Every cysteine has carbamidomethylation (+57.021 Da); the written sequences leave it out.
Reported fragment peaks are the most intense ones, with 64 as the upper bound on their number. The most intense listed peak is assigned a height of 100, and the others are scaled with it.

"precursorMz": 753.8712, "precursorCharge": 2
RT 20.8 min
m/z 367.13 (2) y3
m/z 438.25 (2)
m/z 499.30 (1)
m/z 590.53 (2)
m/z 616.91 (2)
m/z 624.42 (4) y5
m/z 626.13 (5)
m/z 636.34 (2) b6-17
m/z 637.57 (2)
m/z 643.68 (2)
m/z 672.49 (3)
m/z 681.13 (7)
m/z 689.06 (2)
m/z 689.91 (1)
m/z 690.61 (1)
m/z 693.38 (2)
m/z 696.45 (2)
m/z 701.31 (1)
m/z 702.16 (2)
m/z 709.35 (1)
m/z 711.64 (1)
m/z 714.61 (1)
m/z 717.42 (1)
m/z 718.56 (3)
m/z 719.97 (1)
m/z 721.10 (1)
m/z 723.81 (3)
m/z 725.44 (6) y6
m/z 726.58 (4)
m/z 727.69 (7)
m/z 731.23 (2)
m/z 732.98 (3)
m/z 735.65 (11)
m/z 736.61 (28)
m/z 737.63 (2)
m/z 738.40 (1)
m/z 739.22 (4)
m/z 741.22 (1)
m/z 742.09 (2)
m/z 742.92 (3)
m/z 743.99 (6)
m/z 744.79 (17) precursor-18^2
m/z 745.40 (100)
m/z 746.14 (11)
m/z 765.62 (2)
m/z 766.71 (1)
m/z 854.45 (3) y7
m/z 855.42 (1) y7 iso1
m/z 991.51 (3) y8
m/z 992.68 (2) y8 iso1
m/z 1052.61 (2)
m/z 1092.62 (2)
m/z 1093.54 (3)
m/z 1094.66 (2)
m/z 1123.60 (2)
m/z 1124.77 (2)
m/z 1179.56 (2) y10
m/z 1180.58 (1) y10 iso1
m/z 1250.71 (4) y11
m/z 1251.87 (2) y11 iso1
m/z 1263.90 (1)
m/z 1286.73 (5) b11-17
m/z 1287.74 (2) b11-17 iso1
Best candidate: QKASTHETWAYGK
Confidence: high, 99%
Modified residues: none
Molecular formula: C67H99N19O21
Bond coverage: 7 of 12
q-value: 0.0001

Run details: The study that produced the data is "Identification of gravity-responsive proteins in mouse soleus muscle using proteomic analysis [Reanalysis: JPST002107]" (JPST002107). Sample: Mus musculus. Soleus muscle proteins, apparently split into soluble and insoluble fractions, tryptic digestion, LC-MS/MS data-dependent acquisition on LTQ Orbitrap Elite; Mascot search against UniProt, 1% FDR; label-free quantification in Progenesis. Experimental condition: strain: C57BL/6J; material: soleus muscle; treatment: hindlimb unloading. The peptides result from digestion with trypsin. Spectrometer: LTQ Orbitrap Elite. Expect fragment mass errors of up to 0.5 m/z.